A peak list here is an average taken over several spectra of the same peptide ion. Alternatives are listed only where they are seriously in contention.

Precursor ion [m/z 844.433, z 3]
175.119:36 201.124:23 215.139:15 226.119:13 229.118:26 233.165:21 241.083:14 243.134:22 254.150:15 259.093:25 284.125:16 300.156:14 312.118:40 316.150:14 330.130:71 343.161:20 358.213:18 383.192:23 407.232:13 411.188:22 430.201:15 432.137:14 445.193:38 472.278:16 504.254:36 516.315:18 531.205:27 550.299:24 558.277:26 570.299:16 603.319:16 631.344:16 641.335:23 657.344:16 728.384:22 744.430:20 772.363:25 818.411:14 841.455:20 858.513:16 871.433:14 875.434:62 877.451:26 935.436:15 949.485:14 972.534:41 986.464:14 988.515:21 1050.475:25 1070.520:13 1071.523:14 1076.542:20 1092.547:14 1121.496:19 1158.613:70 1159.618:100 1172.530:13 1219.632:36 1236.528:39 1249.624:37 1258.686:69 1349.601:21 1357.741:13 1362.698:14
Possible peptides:
  DDSNVIGAIGGAVLGGFLGNTVGGGTGR (90%)
Modifications: none
Formula: C107H175N33O38
Calculated mass: 2530.2776 Da
Organism: Escherichia coli
Residues the ladder does not order: D1-N4, I6-A12, G15-F17, N20-T21, G23-G27
Assigned peaks:
m/z 175.119: y1
m/z 430.201: y5-NH3
m/z 432.137: b4
m/z 504.254: y6
m/z 531.205: b5
m/z 603.319: y7
m/z 818.411: y9
m/z 875.434: y10
m/z 988.515: y11
m/z 1070.520: b12
m/z 1071.523: b12+i
m/z 1249.624: y14
m/z 1362.698: y15

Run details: The sample under study is from Escherichia coli. Fragmentation method: HCD.